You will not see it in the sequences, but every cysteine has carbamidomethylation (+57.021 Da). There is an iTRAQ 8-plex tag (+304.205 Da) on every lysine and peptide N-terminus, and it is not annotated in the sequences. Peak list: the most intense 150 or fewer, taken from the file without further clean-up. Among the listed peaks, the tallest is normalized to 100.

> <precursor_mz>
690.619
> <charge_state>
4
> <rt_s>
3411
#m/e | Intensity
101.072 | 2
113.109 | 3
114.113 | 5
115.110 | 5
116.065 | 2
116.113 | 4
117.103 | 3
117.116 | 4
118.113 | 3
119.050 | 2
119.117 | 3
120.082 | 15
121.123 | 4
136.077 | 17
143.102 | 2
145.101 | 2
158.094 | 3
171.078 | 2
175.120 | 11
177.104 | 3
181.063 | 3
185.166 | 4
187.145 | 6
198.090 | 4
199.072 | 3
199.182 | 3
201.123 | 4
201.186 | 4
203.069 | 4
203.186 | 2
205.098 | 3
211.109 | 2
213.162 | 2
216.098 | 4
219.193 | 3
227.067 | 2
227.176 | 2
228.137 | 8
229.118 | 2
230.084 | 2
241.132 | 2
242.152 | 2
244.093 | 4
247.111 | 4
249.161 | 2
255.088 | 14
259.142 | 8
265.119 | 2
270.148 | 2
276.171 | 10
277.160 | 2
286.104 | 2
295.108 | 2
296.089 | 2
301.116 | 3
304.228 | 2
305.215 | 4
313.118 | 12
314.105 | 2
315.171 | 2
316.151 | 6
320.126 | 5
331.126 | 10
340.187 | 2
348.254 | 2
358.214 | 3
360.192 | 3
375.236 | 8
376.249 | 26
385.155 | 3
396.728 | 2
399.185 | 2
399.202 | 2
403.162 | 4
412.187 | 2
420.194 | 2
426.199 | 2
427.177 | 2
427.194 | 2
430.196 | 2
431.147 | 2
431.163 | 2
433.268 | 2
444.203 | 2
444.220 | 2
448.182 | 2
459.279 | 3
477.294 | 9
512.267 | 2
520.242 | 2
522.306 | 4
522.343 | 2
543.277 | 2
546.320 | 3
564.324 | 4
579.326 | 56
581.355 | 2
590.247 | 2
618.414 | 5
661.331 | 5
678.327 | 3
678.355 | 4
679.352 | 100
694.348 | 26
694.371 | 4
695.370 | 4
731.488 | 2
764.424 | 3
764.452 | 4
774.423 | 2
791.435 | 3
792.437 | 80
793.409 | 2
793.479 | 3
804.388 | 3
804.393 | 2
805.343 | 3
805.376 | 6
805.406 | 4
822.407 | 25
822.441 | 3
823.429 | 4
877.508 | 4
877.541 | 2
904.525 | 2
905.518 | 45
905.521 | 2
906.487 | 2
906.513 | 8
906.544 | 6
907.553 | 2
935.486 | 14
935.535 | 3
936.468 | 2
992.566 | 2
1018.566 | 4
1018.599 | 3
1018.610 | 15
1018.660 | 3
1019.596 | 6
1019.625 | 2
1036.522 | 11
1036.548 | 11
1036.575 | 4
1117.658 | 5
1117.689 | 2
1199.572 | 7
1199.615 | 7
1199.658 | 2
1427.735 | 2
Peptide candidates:
- ATSDLLLVQSDLYTLQDGFVTR | secure, 99%
Formula: C116[13C]7H199N30[15N]O40 | Monoisotopic mass: 2758.4696 Da | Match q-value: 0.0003 | Stretches of unproven order: Q9-S10, D11-L12
Peaks accounted for:
Q immonium	101.072
reporter ion	113.109
reporter ion	114.113
reporter ion	115.110
reporter ion	116.113
reporter ion	117.103
reporter ion	117.116
reporter ion	118.113
reporter ion	119.117
Y immonium	136.077
y1-NH3	158.094
y1	175.120
internal LL-CO	199.182
internal VT	201.123
internal GF	205.098
internal QS	216.098
internal LL	227.176
internal DL	229.118
internal QD	244.093
y2-NH3	259.142
internal YT	265.119
y2	276.171
internal SDL	316.151
internal QSD	331.126
a1	348.254
y3-NH3	358.214
y3	375.236
b1	376.249
internal QDGF	448.182
b2-H2O	459.279
b2	477.294
y4	522.306
b3-H2O	546.320
b3	564.324
y5	579.326
b4-H2O	661.331
b4	679.352
y6	694.348
b5-H2O	774.423
b5	792.437
y7-H2O	804.393
y7-NH3	805.376
y7	822.407
b6	905.521
y8	935.486
b7	1018.610
y9	1036.548
b8	1117.658
y10	1199.615
y12	1427.735

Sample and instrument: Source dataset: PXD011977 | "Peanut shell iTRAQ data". Sample origin: Arachis hypogaea. Sample conditions: run type: fraction series; material: shell; extract: high-pH reversed-phase peptide fraction; itraq channels: mixed treatment conditions. The protein sample was treated with trypsin for digestion. Instrument = TripleTOF 5600.